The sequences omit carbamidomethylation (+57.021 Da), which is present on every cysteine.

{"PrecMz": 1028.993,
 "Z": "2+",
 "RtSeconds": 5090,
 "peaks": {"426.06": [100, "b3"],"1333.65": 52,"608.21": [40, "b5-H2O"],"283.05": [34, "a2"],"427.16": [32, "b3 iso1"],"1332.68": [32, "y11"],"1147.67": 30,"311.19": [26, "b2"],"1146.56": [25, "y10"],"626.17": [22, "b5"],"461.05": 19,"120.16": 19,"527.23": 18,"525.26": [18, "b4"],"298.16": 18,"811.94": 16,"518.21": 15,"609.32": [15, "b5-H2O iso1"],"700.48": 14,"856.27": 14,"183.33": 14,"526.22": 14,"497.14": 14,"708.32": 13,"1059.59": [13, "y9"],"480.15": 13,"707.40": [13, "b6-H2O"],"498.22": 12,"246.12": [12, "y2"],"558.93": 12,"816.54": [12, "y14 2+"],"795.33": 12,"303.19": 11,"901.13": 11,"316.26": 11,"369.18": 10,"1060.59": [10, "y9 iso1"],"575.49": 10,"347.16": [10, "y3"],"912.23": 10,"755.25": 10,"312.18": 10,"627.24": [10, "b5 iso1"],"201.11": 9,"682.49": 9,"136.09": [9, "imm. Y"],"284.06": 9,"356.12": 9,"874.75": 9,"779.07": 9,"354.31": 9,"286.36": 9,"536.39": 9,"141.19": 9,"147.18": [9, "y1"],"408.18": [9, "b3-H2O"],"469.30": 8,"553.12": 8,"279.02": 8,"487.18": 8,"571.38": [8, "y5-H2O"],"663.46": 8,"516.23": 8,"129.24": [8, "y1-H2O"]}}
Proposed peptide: FYDVTVWSDEPEELTVK
Certainty: near certain
Modified residues: none; Calculated monoisotopic mass: 2055.9677 Da; Explained intensity: 46%; Cleavages seen: 10 of 16; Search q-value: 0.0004; Measured neutral mass: 2055.971 Da

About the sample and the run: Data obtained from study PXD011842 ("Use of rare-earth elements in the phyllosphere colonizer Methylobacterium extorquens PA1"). organism=Methylorubrum extorquens PA1. Protease: trypsin. Spectra were acquired by HCD fragmentation; the instrument was Orbitrap Fusion. MS2 resolution: low (0.5 m/z tolerance).